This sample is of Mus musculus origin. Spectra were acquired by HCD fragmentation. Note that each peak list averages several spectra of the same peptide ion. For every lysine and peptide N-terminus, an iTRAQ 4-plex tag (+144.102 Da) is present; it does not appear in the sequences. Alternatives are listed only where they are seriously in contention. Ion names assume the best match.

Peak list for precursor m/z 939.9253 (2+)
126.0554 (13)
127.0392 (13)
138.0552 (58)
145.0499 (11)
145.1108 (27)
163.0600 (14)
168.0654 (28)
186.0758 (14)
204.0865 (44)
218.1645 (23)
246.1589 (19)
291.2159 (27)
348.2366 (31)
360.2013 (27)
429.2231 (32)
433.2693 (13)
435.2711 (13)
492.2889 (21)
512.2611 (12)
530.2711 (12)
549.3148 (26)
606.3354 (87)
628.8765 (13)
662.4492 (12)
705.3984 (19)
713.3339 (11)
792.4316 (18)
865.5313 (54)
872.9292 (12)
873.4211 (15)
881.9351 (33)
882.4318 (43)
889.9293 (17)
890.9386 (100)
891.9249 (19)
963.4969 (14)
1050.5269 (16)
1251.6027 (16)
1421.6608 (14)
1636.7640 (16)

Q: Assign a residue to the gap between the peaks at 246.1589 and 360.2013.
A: They sit 114.0424 apart, and that matches asparagine (N) (residue mass 114.0429).

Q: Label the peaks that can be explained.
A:
y1 +K 291.22
y2 +G 348.24
y3 +S 435.27
y4 +G 492.29
y5 +G 549.31
y6 +G 606.34
y7 +V 705.40
y8 +S 792.43
y10 +GN 963.50
y11 +S 1050.53
y14 +GGS 1251.60
b1 +T 246.16
b2 +N 360.20
y16-H3PO4 1421.66
b3-H3PO4 429.22
b4-H3PO4 530.27
a1 218.16
p-H3PO4 2+ 890.94
tag ion 145.11

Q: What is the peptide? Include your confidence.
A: TNS(ph)TGGSSGNSVGGGSGK
Reliability: good
Not ruled out: TNST(ph)GGSSGNSVGGGSGK (speculative)
The fragments leave the site open.

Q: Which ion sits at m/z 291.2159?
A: The ion observed at m/z 291.2159 is y1. It represents the last residue (K), charge 1+.

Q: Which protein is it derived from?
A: ELKS/Rab6-interacting/CAST family member 1 (Erc1, Q99MI1), residues 35 to 52.

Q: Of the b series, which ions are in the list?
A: b1 and b2.

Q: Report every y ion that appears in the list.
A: y1, y2, y3, y4, y5, y6, y7, y8, y10, y11 and y14.